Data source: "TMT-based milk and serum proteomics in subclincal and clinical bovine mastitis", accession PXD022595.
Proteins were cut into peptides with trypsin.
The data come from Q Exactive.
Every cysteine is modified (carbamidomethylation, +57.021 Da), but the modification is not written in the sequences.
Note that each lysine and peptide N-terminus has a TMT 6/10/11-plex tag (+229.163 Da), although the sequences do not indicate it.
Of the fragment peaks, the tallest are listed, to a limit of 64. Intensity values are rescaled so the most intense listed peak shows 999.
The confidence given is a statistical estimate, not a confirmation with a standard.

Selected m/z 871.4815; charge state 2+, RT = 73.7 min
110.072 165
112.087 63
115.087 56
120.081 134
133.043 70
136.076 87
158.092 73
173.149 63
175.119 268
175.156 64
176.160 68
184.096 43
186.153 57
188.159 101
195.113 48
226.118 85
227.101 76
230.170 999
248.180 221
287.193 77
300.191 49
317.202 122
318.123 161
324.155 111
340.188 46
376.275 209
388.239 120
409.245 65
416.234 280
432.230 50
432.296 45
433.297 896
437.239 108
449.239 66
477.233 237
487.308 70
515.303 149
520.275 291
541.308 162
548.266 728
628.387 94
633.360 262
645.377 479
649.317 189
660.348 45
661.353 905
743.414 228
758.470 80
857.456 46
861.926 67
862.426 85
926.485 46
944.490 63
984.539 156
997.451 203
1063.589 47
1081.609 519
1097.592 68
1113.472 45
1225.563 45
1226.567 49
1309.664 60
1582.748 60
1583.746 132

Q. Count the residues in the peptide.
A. 12 residues.

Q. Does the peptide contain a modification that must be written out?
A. Yes, the peptide is modified: deamidation on N10.

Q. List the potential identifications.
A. SCALPPELPN[+0.9840]GK
Probability: 99%

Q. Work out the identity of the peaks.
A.
imm C(cam)	133.043
internal PP	195.113
internal PE	227.101
tag ion	230.170
b1	317.202
internal PPE	324.155
internal PEL	340.188
y1	376.275
y2	433.297
internal LPPE	437.239
a2	449.239
b2	477.233
a3	520.275
y8(2+)	541.308
b3	548.266
a4	633.360
y4	645.377
internal PPELPN[+0.9840]	649.317
b4	661.353
y8-H2O	1063.589
y8	1081.609
b8	1097.592
b10	1309.664

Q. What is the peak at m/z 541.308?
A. That's y8(2+) at m/z 541.308, in other words the last 8 residues (PPELPNGK), charge 2+.